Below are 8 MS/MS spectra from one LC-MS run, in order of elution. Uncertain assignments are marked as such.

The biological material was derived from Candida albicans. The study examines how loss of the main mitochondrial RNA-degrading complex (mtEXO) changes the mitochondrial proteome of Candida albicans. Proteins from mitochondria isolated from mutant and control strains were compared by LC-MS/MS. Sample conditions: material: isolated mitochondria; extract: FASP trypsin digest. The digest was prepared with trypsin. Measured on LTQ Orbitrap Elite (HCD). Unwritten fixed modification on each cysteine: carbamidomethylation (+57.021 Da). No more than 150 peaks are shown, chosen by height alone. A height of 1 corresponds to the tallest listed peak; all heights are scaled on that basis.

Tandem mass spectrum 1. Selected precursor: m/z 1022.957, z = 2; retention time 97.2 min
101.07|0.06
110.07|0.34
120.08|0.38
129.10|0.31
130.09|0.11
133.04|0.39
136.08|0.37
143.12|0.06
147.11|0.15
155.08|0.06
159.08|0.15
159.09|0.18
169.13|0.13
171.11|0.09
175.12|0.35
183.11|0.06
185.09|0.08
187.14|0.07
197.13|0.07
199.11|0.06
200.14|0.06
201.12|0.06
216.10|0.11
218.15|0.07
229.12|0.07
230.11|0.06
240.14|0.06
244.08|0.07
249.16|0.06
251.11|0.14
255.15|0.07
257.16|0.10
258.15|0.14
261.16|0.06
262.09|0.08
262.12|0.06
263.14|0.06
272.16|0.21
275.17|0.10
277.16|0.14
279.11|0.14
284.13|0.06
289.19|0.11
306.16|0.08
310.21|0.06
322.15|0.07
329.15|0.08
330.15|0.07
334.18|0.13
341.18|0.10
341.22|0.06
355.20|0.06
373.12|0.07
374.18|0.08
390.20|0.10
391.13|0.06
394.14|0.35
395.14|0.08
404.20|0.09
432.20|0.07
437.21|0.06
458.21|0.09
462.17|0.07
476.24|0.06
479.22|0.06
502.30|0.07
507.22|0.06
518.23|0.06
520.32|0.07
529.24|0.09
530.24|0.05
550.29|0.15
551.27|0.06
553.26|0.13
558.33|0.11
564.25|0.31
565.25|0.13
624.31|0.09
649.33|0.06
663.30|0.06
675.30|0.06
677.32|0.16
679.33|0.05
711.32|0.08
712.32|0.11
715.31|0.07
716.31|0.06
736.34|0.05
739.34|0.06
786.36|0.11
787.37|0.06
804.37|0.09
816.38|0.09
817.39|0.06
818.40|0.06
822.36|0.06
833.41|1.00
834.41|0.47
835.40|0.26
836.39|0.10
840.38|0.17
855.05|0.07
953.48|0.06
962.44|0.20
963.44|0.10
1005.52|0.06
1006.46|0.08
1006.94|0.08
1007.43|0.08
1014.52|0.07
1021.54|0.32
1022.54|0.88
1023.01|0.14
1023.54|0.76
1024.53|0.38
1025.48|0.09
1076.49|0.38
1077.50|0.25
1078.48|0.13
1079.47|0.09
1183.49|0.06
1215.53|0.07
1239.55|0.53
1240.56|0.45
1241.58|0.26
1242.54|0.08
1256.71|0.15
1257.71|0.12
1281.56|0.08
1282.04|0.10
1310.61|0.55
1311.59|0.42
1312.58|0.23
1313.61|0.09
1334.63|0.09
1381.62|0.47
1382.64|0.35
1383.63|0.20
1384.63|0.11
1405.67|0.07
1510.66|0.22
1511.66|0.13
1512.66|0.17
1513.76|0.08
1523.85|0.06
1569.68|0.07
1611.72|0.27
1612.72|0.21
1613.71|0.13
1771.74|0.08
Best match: TGLCTEAAYNEPGELMMR with an M+2 precursor (confidence 99%)
Modified residues: only the fixed ones
Molecular formula: C84H135N23O30S3
From protein: Very long-chain fatty acid transport protein (FAT1, Q59NN4)
Location: 437-454
Stretches of unproven order: T1-G2
Annotation:
mz,ion
175.12,y1
306.16,y2
437.21,y3
550.29,y4
679.33,y5
736.34,y6
833.41,y7
962.44,y8
1076.49,y9
1239.55,y10
1310.61,y11
1381.62,y12
1510.66,y13
1611.72,y14
1771.74,y15
159.08,b2
272.16,b3
432.20,b4
804.37,b8
816.38,y7-NH3
715.31,b7-H2O
786.36,b8-H2O
404.20,a4
284.13,internal EPG
373.12,internal CTE-H2O
391.13,internal CTE
462.17,internal CTEA
133.04,imm C(cam)
136.08,imm Y
716.31,b7-H2O M+1
787.37,b8-H2O M+1
817.39,y7-NH3 M+1
834.41,y7 M+1
1077.50,y9 M+1
1240.56,y10 M+1
1511.66,y13 M+1
1512.66,y13 M+2
1612.72,y14 M+1
1613.71,y14 M+2

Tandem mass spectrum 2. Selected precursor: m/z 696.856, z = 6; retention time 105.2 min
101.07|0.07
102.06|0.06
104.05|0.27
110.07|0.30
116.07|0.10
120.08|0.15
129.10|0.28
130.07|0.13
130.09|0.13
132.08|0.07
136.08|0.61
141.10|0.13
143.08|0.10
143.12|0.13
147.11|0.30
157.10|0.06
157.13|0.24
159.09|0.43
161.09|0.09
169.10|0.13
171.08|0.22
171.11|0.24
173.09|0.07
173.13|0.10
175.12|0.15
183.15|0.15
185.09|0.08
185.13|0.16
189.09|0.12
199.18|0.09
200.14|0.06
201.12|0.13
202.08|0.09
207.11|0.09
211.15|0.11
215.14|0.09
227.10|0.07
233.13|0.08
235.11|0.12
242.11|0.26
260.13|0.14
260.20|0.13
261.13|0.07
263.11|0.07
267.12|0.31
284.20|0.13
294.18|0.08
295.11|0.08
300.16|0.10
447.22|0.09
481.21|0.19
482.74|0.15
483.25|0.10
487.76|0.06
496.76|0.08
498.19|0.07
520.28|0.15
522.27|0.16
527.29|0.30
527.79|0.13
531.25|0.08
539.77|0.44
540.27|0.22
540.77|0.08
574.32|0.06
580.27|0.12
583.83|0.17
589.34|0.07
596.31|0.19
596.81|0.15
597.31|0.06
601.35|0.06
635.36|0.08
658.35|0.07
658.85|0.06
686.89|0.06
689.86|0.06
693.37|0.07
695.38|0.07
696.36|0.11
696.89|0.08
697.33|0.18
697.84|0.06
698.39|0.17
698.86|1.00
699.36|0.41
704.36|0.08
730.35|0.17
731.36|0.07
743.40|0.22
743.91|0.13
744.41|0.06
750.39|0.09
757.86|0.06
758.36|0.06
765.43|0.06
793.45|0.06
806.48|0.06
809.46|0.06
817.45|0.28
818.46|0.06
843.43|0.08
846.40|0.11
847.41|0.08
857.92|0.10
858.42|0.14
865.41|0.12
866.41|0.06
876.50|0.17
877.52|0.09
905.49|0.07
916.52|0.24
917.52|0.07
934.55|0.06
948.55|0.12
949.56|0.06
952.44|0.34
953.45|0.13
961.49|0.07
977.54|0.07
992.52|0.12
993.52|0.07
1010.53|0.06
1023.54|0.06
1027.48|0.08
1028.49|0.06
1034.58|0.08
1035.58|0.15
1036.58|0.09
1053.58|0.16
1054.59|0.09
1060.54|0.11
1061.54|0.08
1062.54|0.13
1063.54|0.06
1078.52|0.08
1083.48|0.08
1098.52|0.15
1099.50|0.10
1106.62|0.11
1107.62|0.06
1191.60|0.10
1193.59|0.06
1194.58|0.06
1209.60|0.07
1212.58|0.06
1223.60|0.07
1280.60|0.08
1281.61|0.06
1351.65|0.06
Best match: KGHGHVNYANIPSVMYTHPEVAWVGLNEEQLKEQGIK with an M+3 precursor (confidence 80%) / KGHGHVNYANIPSVMYTHPEVAWVGLN[Deamidated]EEQLKEQGIK with an M+2 precursor (confidence 5%) / something unlisted (confidence 15%)
From protein: Dihydrolipoyl dehydrogenase (LPD1, Q59RQ6)
Location: 362-398
Annotation (first sequence):
mz,ion
147.11,y1
260.20,y2
574.32,y5
658.35,y11(2+)
743.40,y13(2+)
173.09,b5(3+)
447.22,b8(2+)
482.74,b9(2+)
1078.52,b10
539.77,b10(2+)
596.31,b11(2+)
129.10,y1-H2O
130.09,y1-NH3
169.10,b2-NH3
300.16,b6-NH3(2+)
531.25,b10-NH3(2+)
1193.59,b22-NH3(2+)
696.36,parent(6+)
101.07,imm Q
102.06,imm E
104.05,imm M
110.07,imm H
136.08,imm Y
159.09,imm W
483.25,b9(2+) M+1
540.27,b10(2+) M+1
540.77,b10(2+) M+2
596.81,b11(2+) M+1
658.85,y11(2+) M+1
743.91,y13(2+) M+1
744.41,y13(2+) M+2

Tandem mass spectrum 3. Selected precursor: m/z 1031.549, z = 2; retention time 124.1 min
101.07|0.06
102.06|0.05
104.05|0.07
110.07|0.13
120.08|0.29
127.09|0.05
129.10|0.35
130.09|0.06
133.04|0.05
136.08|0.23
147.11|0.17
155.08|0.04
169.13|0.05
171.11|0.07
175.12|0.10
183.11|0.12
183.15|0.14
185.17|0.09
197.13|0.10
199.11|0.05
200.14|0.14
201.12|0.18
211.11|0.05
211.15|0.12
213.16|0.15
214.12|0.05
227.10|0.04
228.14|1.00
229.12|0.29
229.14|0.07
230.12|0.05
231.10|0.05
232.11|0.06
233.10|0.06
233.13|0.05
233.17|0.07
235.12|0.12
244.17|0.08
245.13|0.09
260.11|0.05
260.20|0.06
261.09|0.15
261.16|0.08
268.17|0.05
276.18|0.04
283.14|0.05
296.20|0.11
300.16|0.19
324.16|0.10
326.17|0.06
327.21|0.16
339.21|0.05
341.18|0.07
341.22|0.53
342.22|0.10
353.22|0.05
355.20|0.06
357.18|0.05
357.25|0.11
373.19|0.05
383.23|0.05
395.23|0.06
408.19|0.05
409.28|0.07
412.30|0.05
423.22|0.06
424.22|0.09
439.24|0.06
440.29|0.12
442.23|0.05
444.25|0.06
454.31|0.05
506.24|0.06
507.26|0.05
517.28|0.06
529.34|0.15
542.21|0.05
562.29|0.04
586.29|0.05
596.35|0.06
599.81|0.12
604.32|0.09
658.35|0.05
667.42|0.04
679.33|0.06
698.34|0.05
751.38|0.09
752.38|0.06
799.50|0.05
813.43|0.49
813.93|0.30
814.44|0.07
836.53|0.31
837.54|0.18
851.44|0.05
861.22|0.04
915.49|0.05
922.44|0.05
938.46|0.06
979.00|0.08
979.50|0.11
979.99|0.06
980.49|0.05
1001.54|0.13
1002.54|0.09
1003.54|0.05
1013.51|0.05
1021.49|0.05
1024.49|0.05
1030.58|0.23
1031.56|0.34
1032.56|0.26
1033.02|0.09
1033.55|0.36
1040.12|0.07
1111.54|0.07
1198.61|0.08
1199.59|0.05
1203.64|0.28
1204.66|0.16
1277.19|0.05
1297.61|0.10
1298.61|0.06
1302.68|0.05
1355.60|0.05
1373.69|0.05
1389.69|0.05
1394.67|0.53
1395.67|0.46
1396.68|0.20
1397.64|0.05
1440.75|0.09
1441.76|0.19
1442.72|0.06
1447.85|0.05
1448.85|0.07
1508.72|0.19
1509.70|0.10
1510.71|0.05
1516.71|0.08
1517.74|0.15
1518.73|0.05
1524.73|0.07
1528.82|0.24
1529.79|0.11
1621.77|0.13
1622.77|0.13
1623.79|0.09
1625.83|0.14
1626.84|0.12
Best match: LNIVLNPGESSSVFSCPLK with an M+1 precursor (confidence 99%)
Modified residues: only the fixed ones
Molecular formula: C91H149N23O29S
From protein: 8-oxo-dGTP diphosphatase (PCD1, A0A1D8PU14)
Location: 150-168
Stretches of unproven order: L1-N2, G8-E9, S10-V13
Annotation:
mz,ion
147.11,y1
260.20,y2
357.25,y3
517.28,y4
604.32,y5
751.38,y6
1111.54,y10
1297.61,y12
1394.67,y13
1508.72,y14
1621.77,y15
228.14,b2
341.22,b3
440.29,b4
667.42,b6
129.10,y1-H2O
130.09,y1-NH3
211.11,b2-NH3
1440.75,b14-NH3
200.14,a2
412.30,a4
327.21,internal NIV
102.06,imm E
120.08,imm F
133.04,imm C(cam)
229.14,b2 M+1
342.22,b3 M+1
1298.61,y12 M+1
1395.67,y13 M+1
1396.68,y13 M+2
1441.76,b14-NH3 M+1
1622.77,y15 M+1

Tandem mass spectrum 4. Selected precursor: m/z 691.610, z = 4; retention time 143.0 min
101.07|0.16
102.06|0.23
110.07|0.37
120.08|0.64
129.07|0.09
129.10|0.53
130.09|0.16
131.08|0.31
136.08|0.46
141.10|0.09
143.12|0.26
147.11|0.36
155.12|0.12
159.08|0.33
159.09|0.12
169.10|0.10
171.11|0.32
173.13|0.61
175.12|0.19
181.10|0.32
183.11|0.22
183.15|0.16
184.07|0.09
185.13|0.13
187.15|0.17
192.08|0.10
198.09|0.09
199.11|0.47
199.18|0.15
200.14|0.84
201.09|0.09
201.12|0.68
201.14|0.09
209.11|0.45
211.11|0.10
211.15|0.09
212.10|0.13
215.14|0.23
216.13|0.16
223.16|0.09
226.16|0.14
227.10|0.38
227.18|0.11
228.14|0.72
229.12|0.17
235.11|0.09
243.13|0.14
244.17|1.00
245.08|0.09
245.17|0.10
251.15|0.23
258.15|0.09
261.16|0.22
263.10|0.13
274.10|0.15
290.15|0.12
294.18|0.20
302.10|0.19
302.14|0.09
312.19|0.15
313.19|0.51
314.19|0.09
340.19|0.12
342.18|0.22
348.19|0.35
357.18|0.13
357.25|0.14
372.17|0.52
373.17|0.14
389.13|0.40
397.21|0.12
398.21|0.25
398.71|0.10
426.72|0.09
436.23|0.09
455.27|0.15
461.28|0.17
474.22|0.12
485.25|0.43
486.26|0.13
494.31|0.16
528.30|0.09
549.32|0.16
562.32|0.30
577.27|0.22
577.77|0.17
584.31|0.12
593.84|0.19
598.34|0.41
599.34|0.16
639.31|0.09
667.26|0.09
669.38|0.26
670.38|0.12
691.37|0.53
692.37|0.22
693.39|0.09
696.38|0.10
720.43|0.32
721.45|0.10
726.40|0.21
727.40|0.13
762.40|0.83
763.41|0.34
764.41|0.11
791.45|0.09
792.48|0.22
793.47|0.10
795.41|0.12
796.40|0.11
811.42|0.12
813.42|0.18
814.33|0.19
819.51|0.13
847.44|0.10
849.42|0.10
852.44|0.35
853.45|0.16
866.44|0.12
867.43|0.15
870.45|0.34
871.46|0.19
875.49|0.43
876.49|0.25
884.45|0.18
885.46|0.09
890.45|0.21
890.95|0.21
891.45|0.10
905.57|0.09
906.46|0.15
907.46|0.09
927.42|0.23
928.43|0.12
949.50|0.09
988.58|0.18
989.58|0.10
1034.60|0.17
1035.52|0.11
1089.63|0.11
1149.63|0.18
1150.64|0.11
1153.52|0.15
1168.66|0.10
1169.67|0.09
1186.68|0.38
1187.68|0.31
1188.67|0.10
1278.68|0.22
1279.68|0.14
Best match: AHYLLAGSGISADDIEDELNAIHIPK with an M+1 precursor (confidence 99%)
Modified residues: none
Molecular formula: C122H192N32O41
From protein: Nuclear pore protein (CAALFM_C201220WA, A0A1D8PGB0)
Location: 127-152
Stretches of unproven order: A1-H2, S11-A12, N20-I22
Annotation:
mz,ion
147.11,y1
244.17,y2
357.25,y3
494.31,y4
792.48,y7
905.57,y8
1034.60,y9
1149.63,y10
1278.68,y11
696.38,y12(2+)
811.42,y14(2+)
890.45,y16(2+)
209.11,b2
372.17,b3
485.25,b4
243.13,b4(2+)
598.34,b5
669.38,b6
726.40,b7
813.42,b8
870.45,b9
129.10,y1-H2O
130.09,y1-NH3
226.16,y2-H2O
398.21,b8-H2O(2+)
852.44,b9-H2O
426.72,b9-H2O(2+)
258.15,internal SGI
274.10,internal SAD
302.10,internal ADD
357.18,internal ELN
389.13,internal SADD
461.28,internal YLLA
102.06,imm E
110.07,imm H
136.08,imm Y
245.17,y2 M+1
373.17,b3 M+1
398.71,b8-H2O(2+) M+1
486.26,b4 M+1
599.34,b5 M+1
670.38,b6 M+1
727.40,b7 M+1
853.45,b9-H2O M+1
871.46,b9 M+1
890.95,y16(2+) M+1
891.45,y16(2+) M+2
1150.64,y10 M+1
1279.68,y11 M+1

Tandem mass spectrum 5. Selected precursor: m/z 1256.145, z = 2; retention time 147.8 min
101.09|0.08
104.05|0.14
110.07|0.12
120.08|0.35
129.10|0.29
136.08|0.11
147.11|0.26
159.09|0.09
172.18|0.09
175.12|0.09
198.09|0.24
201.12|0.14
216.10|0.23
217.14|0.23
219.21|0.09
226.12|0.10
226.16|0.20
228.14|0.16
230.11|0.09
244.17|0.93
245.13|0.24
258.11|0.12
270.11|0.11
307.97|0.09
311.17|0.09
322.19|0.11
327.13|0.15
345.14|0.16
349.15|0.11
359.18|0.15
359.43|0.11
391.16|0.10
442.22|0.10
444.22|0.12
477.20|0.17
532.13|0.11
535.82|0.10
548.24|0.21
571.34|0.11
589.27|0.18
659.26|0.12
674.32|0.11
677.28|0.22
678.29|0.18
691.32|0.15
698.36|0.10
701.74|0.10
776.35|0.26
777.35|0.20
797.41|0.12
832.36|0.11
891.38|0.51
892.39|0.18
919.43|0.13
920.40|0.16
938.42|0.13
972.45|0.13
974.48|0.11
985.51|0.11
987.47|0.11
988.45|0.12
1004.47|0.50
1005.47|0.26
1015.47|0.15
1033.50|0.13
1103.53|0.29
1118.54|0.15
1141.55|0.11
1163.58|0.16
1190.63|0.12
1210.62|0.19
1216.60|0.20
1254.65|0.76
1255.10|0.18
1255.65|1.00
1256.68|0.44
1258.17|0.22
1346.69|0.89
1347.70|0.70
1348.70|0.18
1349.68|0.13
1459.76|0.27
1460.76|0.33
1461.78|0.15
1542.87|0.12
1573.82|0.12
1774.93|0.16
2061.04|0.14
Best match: MLNTEFNSILPSEYAEVDLVPK with an M+2 precursor (confidence 90%)
Modified residues: none
Molecular formula: C113H177N25O37S
From protein: Glutathione S-transferase omega-like 2 (ECM4, A0A1D8PS56)
Location: 154-175
Stretches of unproven order: M1-L2, T4-E5, F6-I9, P11-V17, D18-V20
Annotation:
mz,ion
147.11,y1
244.17,y2
571.34,y5
1346.69,y12
1459.76,y13
245.13,b2
359.18,b3
589.27,b5
1163.58,b10
129.10,y1-H2O
226.16,y2-H2O
442.22,b4-H2O
832.36,b7-H2O
920.40,b8-NH3
217.14,a2
327.13,internal NTE-H2O
345.14,internal NTE
349.15,internal FNS
477.20,internal PSEY
548.24,internal PSEYA
677.28,internal PSEYAE
104.05,imm M
120.08,imm F
136.08,imm Y
678.29,internal PSEYAE M+1
1347.70,y12 M+1
1348.70,y12 M+2
1460.76,y13 M+1
1461.78,y13 M+2

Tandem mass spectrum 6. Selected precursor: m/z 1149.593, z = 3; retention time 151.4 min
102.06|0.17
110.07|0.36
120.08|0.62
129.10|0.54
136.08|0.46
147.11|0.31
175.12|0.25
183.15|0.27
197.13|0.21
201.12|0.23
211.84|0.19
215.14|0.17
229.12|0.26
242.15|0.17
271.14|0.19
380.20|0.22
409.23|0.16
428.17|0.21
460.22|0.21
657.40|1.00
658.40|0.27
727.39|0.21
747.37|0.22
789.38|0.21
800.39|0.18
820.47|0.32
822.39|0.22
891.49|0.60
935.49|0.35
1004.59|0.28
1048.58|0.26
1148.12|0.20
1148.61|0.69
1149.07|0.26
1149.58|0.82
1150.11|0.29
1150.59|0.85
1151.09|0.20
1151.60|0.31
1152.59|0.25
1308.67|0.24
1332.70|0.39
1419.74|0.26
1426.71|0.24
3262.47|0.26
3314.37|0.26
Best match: KGDTVSSFIIGNISPDSGAFGEYVIAYPQATIK with an M+1 precursor (confidence 90%)
Modified residues: none
Molecular formula: C157H241N37O50
From protein: Ifr2p (IFR2, A0A1D8PSE7)
Location: 79-111
Stretches of unproven order: K1-F8, G11-I13, P15-V24, P28-I32
Annotation:
mz,ion
147.11,y1
657.40,y6
820.47,y7
891.49,y8
1004.59,y9
822.39,b8
935.49,b9
1048.58,b10
1332.70,b13
1419.74,b14
129.10,y1-H2O
201.12,internal TV
460.22,internal AYPQ
102.06,imm E
120.08,imm F
136.08,imm Y

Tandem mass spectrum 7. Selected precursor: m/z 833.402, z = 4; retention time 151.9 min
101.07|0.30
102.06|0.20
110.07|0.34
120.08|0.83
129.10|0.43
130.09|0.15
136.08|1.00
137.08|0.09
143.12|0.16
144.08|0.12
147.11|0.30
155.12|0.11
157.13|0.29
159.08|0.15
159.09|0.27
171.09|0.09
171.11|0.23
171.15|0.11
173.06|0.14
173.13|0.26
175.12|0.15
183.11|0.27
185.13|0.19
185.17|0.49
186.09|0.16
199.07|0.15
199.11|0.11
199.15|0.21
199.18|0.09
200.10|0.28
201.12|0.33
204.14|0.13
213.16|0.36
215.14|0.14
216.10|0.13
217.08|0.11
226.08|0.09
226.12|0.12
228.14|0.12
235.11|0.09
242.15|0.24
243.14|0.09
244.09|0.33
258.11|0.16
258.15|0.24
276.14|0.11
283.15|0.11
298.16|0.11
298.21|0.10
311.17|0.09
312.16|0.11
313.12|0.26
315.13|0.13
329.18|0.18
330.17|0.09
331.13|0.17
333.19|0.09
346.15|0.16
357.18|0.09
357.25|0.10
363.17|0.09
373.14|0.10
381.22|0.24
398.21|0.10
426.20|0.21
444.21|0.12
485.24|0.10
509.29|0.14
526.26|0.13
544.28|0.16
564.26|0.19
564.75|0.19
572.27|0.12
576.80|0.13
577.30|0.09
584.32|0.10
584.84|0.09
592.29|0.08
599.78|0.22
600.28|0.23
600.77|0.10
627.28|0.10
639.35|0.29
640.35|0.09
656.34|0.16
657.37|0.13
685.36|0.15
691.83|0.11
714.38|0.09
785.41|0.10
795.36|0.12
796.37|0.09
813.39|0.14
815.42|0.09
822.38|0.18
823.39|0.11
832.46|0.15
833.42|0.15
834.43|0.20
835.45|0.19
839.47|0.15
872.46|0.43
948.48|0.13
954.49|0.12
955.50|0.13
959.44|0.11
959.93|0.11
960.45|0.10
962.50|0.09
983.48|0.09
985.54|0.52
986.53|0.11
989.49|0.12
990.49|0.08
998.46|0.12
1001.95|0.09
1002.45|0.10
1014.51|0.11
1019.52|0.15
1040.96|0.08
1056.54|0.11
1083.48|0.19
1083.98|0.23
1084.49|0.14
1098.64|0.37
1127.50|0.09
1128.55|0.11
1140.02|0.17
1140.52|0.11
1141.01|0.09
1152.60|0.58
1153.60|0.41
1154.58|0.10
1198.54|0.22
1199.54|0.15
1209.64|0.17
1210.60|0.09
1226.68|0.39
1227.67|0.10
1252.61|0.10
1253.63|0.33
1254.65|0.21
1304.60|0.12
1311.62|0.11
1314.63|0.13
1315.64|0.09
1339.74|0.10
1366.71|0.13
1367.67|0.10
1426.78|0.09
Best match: LVAQYFSEILYDNTNHIEEEVTEDDKSK with an M+1 precursor (confidence 60%) / something unlisted (confidence 40%)
Annotation:
mz,ion
147.11,y1
822.38,y7
1001.95,y17(2+)
1083.48,y18(2+)
1140.02,y19(2+)
1304.60,y22(2+)
213.16,b2
129.10,y1-H2O
130.09,y1-NH3
185.17,a2
312.16,internal SEI-H2O
313.12,internal DNT-H2O
330.17,internal SEI
331.13,internal DNT
363.17,internal AQY
101.07,imm Q
102.06,imm E
110.07,imm H
120.08,imm F
136.08,imm Y
137.08,imm Y M+1
823.39,y7 M+1
1002.45,y17(2+) M+1
1083.98,y18(2+) M+1
1084.49,y18(2+) M+2
1140.52,y19(2+) M+1
1141.01,y19(2+) M+2

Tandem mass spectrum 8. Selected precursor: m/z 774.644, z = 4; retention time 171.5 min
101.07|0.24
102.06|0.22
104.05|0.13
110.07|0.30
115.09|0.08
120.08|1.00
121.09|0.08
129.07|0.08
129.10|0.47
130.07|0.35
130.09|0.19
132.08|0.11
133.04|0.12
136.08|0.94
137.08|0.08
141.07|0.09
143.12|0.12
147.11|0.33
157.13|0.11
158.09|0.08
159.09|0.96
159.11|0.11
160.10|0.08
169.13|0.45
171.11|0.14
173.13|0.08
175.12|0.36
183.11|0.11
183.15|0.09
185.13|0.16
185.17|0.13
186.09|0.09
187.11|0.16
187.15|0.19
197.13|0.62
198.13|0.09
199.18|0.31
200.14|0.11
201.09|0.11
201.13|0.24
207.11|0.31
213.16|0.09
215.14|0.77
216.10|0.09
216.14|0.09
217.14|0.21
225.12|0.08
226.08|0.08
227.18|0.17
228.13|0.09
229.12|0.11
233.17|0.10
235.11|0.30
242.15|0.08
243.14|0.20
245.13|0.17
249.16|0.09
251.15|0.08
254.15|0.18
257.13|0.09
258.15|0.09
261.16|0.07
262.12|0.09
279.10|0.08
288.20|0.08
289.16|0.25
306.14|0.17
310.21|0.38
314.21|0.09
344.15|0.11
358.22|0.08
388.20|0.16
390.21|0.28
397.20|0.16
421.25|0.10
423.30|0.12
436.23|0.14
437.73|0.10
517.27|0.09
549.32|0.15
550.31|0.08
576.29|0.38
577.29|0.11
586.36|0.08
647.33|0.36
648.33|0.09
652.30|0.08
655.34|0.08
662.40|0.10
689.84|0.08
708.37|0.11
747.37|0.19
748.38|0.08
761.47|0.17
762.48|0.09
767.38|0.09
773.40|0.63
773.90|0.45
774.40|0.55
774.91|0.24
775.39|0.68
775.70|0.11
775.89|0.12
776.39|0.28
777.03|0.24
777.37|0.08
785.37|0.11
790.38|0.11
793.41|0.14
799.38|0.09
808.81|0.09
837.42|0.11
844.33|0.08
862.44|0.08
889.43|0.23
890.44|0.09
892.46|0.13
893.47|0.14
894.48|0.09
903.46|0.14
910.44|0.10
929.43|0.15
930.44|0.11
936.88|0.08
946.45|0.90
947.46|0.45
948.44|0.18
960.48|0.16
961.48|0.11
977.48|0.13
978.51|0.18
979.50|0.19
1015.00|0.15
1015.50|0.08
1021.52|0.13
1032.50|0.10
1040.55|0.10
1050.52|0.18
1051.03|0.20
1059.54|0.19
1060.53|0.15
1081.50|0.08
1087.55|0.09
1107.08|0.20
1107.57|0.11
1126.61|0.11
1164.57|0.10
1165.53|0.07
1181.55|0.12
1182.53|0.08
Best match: ELPVLIYAGDKDFICNWLGNQAWTNR with an M+2 precursor (confidence 85%) / something unlisted (confidence 15%)
Modified residues: only the fixed ones
Molecular formula: C141H209N37O40S
Stretches of unproven order: E1-L2, P3-W17
Annotation:
mz,ion
175.12,y1
289.16,y2
390.21,y3
576.29,y4
647.33,y5
388.20,y6(2+)
889.43,y7
946.45,y8
1059.54,y9
243.14,b2
158.09,y1-NH3
929.43,y8-NH3
225.12,b2-H2O
421.25,b4-H2O
102.06,a1
215.14,a2
310.21,internal LPV
423.30,internal LPVL
586.36,internal PVLIY
101.07,imm Q
120.08,imm F
133.04,imm C(cam)
136.08,imm Y
159.09,imm W
121.09,imm F M+1
137.08,imm Y M+1
160.10,imm W M+1
216.14,a2 M+1
577.29,y4 M+1
648.33,y5 M+1
890.44,y7 M+1
930.44,y8-NH3 M+1
947.46,y8 M+1
1060.53,y9 M+1